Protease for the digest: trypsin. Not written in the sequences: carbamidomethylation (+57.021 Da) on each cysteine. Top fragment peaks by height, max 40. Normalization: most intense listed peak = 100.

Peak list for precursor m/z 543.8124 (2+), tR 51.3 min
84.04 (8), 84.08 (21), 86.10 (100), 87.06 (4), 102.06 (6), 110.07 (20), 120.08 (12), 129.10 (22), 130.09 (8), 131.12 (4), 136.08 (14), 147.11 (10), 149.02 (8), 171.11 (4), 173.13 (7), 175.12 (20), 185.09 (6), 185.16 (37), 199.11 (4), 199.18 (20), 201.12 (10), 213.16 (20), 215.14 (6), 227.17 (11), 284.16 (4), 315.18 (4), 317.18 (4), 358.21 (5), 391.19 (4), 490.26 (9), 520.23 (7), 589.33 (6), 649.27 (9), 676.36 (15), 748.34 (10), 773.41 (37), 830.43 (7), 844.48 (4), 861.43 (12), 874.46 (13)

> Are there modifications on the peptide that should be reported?
None to report.

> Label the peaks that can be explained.
84.04 → E-18 immonium
86.10 → L/I immonium
102.06 → E immonium
171.11 → internal-TP-28
175.12 → y1
185.09 → internal-PS
185.16 → a2
199.11 → internal-TP
213.16 → b2
215.14 → internal-IT
284.16 → internal-PSV
391.19 → y3
490.26 → y4
589.33 → y5
676.36 → y6
773.41 → y7
874.46 → y8

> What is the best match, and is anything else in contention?
VITPSVVSER
Conf.: almost certain

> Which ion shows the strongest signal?
At m/z 86.10 the ion is L/I immonium, which denotes the immonium ion of leucine or isoleucine.

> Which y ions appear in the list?
y1, y3, y4, y5, y6, y7 and y8.

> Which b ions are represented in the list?
b2.